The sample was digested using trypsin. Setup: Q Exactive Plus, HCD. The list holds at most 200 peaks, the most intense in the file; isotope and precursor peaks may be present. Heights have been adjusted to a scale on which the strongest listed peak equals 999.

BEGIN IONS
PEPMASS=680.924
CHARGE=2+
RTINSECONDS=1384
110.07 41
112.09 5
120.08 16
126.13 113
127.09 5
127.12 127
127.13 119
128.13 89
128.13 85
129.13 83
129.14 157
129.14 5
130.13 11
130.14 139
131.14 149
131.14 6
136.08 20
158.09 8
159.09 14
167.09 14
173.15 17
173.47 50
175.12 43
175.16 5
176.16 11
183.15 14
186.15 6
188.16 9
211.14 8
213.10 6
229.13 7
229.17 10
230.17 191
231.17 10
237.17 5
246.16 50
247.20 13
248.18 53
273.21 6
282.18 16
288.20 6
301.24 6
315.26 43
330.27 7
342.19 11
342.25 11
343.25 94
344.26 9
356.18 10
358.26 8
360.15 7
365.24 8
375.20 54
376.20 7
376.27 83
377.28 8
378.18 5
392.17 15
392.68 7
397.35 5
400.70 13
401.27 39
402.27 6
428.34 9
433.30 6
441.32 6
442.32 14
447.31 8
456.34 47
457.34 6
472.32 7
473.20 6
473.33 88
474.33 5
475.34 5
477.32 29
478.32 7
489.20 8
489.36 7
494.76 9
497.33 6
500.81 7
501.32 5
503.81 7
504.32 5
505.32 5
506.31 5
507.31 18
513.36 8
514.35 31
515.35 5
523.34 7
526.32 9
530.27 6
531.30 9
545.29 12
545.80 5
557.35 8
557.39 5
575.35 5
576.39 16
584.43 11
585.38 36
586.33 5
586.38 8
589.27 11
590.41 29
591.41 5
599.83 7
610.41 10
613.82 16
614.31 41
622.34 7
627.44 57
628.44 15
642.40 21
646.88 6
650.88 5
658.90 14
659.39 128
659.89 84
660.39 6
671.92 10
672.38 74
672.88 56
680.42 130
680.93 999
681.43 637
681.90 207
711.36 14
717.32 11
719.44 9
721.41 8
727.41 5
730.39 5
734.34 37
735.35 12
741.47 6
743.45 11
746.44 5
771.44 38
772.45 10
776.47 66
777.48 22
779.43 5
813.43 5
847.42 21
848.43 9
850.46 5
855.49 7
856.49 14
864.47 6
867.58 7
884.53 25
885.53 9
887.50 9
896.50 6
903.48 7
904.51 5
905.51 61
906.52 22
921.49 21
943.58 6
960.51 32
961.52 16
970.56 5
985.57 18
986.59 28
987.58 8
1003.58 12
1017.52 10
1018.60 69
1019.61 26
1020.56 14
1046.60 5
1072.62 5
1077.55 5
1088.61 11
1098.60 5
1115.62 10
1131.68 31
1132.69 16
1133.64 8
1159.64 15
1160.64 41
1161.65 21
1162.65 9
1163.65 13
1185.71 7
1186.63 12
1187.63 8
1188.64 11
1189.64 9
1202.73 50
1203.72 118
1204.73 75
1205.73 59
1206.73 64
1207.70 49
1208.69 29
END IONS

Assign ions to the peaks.
| m/z | ion |
|---|---|
| 230.17 | cleaved tag |
| 129.14 | tag reporter |
| 131.14 | tag reporter |
| 130.14 | tag reporter |
| 127.12 | tag reporter |
| 127.13 | tag reporter |
| 126.13 | tag reporter |
| 343.25 | b1 |
| 128.13 | tag reporter |
| 128.13 | tag reporter |
| 376.27 | y1 |
| 129.13 | tag reporter |
| 1018.60 | y7 |
| 776.47 | y5 |
| 905.51 | y6 |
| 456.34 | b2 |
| 315.26 | a1 |
| 771.44 | b5 |
| 585.38 | b3 |
| 590.41 | y3 |
| 477.32 | y2 |
| 1019.61 | y7 M+1 |
| 884.53 | b6 |
| 777.48 | y5 M+1 |
| 906.52 | y6 M+1 |
| 642.40 | b4 |
| 985.57 | b7 |
| 130.13 | tag reporter |
| 743.45 | a5 |
| 671.92 | parent-H2O^2 |
| 772.45 | b5 M+1 |
| 231.17 | cleaved tag M+1 |
| 428.34 | a2 |
| 887.50 | y6-H2O |
| 719.44 | y4 |
| 344.26 | b1 M+1 |
| 885.53 | b6 M+1 |
| 586.38 | b3 M+1 |
| 377.28 | y1 M+1 |
| 358.26 | y1-H2O |
| 478.32 | y2 M+1 |
| 457.34 | b2 M+1 |
| 131.14 | tag reporter |
| 591.41 | y3 M+1 |
| 129.14 | tag reporter |
| 557.39 | a3 |

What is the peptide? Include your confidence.
[+229.1629]-LIEGELTK[+229.1629] [very strong]
Looks chimeric with: [+229.1629]-LVAEVDMK[+229.1629] (2+), giving b2 442.32, y2 507.31, b3 513.36, y3 622.34, y4 721.41, b5 741.47, b6 856.49, y6 921.49, y7 1020.56